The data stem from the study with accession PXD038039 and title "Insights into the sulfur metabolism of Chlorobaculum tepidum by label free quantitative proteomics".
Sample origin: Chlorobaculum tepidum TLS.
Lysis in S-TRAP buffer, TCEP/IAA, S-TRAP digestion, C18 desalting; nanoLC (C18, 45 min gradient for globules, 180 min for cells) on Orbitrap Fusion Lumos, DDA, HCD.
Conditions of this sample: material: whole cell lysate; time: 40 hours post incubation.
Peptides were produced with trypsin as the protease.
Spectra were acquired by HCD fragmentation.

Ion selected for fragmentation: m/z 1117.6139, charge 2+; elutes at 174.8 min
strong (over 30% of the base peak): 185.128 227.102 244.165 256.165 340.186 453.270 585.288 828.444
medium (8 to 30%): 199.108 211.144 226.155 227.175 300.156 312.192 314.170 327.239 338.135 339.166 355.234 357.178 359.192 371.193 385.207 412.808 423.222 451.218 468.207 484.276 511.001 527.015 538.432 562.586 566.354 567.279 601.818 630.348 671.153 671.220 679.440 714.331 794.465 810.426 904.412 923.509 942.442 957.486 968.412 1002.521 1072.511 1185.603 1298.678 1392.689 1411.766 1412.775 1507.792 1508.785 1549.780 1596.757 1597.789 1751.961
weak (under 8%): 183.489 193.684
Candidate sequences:
1. ALAVEPEILLLDEPTSALDPK (confidence 0.99)
Modifications: none
Molecular formula: C101H168N22O34
Monoisotopic mass: 2233.2093 Da
Backbone bonds with an ion: 13 of 20
Source protein: Phosphate import ATP-binding protein PstB (pstB, Q8KDZ5)
Residues: 196-216
Taxon: Chlorobaculum tepidum
Observed mass: 2233.213 Da
Residues the ladder does not order: A1-L2, P6-I8, P14-T15, S16-L18, P20-K21
Marked peaks:
185.128	b2
226.155	y2-H2O
244.165	y2
256.165	b3
300.156	internal-AVE
327.239	a4
340.186	internal-PEI
355.234	b4
357.178	internal-PTSA
359.192	y3
453.270	internal-PEIL
484.276	b5
566.354	internal-PEILL
585.288	internal-PTSALD
630.348	y6
679.440	internal-PEILLL
828.444	y8
957.486	y9
1072.511	y10
1185.603	y11
1298.678	y12
1411.766	y13
1412.775	y13 iso1